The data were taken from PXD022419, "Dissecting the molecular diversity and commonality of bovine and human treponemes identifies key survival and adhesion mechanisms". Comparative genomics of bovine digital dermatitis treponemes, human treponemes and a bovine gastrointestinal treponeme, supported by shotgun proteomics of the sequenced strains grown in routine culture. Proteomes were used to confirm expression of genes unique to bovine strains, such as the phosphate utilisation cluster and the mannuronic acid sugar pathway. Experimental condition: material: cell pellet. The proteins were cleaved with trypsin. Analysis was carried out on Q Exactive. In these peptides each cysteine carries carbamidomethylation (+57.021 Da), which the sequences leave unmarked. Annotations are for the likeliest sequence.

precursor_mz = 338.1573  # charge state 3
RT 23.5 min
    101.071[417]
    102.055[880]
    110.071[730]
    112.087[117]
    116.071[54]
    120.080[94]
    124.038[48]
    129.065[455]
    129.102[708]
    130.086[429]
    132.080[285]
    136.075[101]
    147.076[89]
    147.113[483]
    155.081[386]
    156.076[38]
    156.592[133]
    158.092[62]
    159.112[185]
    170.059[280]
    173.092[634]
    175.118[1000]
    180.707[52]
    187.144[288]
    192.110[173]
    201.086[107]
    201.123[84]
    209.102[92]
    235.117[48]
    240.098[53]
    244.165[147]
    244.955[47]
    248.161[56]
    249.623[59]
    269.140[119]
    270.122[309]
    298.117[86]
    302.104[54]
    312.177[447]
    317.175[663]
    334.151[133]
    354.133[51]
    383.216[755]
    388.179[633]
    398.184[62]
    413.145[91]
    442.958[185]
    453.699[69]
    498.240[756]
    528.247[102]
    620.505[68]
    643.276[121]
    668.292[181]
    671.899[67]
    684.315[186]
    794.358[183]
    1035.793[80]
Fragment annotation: y1 175.118; imm E 102.055; y4 498.240; y3 383.216; imm H 110.071; a2 173.092; y2 312.177; imm Q 101.071; y5 684.315; y3(2+) 192.110; y2(2+) 156.592; y5-NH3(2+) 334.151; imm R-NH3 112.087; b2 201.086; y1-NH3 158.092; y4(2+) 249.623
Peptide matches: {"AEQWDAHR": "very high"}
Molecular formula: C43H61N15O14; Mass error: -2.1 ppm; Bond coverage: 6 of 7; Measured neutral mass: 1011.450 Da; Order not shown by the fragments: A1-E2